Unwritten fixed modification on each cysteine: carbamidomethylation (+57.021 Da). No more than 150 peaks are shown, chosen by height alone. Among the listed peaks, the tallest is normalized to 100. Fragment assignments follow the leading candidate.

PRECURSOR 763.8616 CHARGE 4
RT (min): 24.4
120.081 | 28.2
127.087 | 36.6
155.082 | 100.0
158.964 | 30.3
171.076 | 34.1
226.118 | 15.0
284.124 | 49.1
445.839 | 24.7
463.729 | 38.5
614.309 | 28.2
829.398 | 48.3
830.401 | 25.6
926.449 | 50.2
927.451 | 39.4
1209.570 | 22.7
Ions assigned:
  614.309 y6
  829.398 y9
  926.449 y10
  463.729 y10^2
  1209.570 y13
  127.087 internal-GP-28
  155.082 internal-GP
  171.076 internal-P(+15.99)G
  226.118 internal-PQ
  284.124 internal-GEP
  120.081 Imm-F
  830.401 y9 iso1
  927.451 y10 iso1
Rank 1: GLP(+15.99)GPP(+15.99)GAPGPQGFQGPP(+15.99)GEPGEPGASGPMGPR [15%]; or GLP(+15.99)GPP(+15.99)GAP(+15.99)GPQGFQGPPGEPGEPGASGPMGPR [15%]

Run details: Sample organism: Homo sapiens. Sample details: material: anterior tibialis tendon; extract: interfascicular matrix (laser capture). Protein cleavage by trypsin. The data come from Q Exactive.